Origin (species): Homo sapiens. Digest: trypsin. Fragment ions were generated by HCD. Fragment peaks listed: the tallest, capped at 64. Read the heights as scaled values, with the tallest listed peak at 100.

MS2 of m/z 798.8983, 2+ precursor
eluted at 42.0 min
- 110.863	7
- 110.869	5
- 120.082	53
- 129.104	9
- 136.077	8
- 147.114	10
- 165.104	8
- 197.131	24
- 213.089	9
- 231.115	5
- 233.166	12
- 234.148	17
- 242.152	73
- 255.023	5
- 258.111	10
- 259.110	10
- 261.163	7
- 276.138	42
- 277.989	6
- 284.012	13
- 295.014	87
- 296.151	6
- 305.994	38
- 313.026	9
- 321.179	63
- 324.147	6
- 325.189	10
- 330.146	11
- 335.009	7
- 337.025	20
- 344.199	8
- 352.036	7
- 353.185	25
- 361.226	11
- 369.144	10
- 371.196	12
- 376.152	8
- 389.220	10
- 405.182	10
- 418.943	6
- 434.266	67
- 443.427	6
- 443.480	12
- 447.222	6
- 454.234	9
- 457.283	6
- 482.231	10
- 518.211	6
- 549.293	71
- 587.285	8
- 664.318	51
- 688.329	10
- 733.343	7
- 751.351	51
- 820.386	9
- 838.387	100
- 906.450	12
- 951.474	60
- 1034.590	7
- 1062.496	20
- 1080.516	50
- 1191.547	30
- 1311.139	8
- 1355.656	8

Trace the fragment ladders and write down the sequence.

Precursor m/z = 798.8983, charge = 2+, neutral mass = 1595.782 Da.

y ions read from the C-terminal end; the starting point is water plus a proton (19.018):
y1 147.114: +128.096 = K
y2 234.148: +87.034 = S
y3 321.179: +87.031 = S
y4 434.266: +113.087 = L/I
y5 549.293: +115.027 = D
y6 664.318: +115.025 = a mass that would fit D
y7 751.351: +87.033 = S
y8 838.387: +87.036 = S
y9 951.474: +113.087 = L/I
y10 1080.516: +129.042 = E
y12 1355.656: +275.140 = a gap (could be F + Q, or K + M(+15.99), in either order)
Spacing between the final y ion and MH+: 241.13 = a gap (could be L/I + Q, in either order)

From the N-terminus, the b series, with one proton (1.007) as its origin:
b? 242.152: +241.145 = a gap (could be L/I + Q, in either order)
b? 389.220: +147.068 = F

From b 389.220, y 1080.516 and the neutral mass: 128.06 = Q

Partial sequence: [241.145 Da]FQELSS[115.025 Da]DLSSK. Mass does not tell L from I, so L stands for either.

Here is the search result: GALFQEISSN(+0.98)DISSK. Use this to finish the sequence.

241.145 = GAL (calculated 241.143)
115.025 = N(+0.98) (calculated 115.027)
Its calculated mass is 1595.768 Da, and the precursor gives 1595.782.

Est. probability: 99%
What each peak is:
147.114: y1
234.148: y2
321.179: y3
434.266: y4
549.293: y5
664.318: y6
751.351: y7
838.387: y8
951.474: y9
1080.516: y10
1355.656: y12
242.152: b3
389.220: b4
129.104: y1-H2O
733.343: y7-H2O
820.386: y8-H2O
1062.496: y10-H2O
1191.547: y11-NH3
361.226: a4
233.166: int LF-CO
258.111: int QE
261.163: int LF
276.138: int FQ
353.185: int QEI-H2O
371.196: int QEI
405.182: int FQE
120.082: imm(F)